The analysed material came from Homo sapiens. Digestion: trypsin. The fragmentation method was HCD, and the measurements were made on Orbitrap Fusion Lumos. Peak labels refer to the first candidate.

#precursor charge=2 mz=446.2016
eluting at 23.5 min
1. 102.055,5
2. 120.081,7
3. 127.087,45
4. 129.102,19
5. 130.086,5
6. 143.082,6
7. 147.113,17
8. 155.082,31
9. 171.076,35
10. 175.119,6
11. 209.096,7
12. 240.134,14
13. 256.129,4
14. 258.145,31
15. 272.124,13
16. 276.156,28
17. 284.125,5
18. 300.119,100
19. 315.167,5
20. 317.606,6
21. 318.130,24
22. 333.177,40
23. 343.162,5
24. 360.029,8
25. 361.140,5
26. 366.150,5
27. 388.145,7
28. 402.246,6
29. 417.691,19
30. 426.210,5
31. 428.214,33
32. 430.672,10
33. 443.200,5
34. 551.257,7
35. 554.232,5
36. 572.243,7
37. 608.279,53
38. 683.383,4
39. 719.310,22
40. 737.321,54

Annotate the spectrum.
y7 737.321
y6 608.279
a2 127.087
b2 155.082
y7-H2O 719.310
y8 2+ 417.691
imm. F 120.081
y5 551.257
imm. E 102.055
b3 284.125
a3 256.129

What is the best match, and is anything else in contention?
GPEGGRGDF (98%)

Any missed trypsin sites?
1: after R6.

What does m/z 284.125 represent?
m/z 284.125 is labelled b3, which refers to the first 3 residues (GPE), charge 1+.

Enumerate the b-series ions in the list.
b2 and b3.

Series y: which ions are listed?
y5, y6, y7 and y8.